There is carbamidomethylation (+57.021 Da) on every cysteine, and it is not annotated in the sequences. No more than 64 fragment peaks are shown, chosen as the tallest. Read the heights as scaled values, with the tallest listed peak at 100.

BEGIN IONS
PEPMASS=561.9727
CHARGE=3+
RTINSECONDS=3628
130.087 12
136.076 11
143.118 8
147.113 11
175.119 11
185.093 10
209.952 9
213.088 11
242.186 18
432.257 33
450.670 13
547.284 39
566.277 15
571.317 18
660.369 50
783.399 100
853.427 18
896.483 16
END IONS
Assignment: DRIVSPDLQLDASVR
Estimated probability: 99%
Modified residues: none
Formula: C71H122N22O25
Precursor error: +0.7 ppm
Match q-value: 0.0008
From protein: Titin (Ttn, A2ASS6)
Organism: Mus musculus
Precursor neutral mass: 1682.896 Da
Peak labels: y1 = 175.119, int SP = 185.093, int PD = 213.088, y4 = 432.257, y5 = 547.284, b5 = 571.317, y6 = 660.369, b7 = 783.399, b8 = 896.483

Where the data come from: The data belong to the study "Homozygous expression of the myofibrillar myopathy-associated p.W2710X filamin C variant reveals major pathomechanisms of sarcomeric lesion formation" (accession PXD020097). The biological source of the sample is Mus musculus. Conditions of this sample: material: soleus muscle fiber sarcoplasm, laser-microdissected; extract: tryptic digest. Proteins were digested with trypsin. Acquisition was done on Q Exactive.